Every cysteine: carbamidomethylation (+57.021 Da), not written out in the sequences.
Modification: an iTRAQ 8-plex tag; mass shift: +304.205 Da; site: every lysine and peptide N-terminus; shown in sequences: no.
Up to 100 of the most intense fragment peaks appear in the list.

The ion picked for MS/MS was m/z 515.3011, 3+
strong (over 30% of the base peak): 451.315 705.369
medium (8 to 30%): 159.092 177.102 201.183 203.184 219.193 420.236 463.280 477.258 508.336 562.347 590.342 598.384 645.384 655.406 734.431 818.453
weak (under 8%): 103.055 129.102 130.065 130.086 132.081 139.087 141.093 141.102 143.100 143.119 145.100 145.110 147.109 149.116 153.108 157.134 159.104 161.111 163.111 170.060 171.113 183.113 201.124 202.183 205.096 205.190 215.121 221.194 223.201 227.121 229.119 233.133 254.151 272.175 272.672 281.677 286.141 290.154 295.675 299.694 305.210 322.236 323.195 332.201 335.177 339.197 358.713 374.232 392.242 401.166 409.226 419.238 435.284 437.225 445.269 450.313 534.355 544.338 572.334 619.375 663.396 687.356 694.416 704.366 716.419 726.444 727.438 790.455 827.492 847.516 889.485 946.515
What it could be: {"DGIDLAGFK": "99%"}
Modifications: only the fixed ones
Calculated mass: 1542.8867 Da
Precursor mass error: -3.4 ppm
Share of listed intensity explained: 50%
Backbone bonds with an ion: 8 of 8
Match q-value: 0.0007
Protein: Collagen alpha-1(XIV) chain (COL14A1, Q05707)
Protein positions: 1223-1231
Precursor neutral mass: 1542.881 Da
Assignments:
mz,ion
143.119,int GI-CO
171.113,int GI
177.102,int GF-CO
201.124,int ID-CO
205.096,int GF
229.119,int ID
286.141,int GID
299.694,y2++
305.210,cleaved tag
392.242,a1
420.236,b1
451.315,y1
477.258,b2
562.347,a3
572.334,b3-H2O
590.342,b3
598.384,y2
655.406,y3
687.356,b4-H2O
705.369,b4
726.444,y4
790.455,a5
818.453,b5
889.485,b6
946.515,b7

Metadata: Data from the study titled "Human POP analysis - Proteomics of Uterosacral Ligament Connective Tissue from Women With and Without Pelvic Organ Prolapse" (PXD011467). Biological source: Homo sapiens. Experimental condition: material: uterosacral ligament connective tissue. Cleaved with trypsin. Note that the instrument was Q Exactive.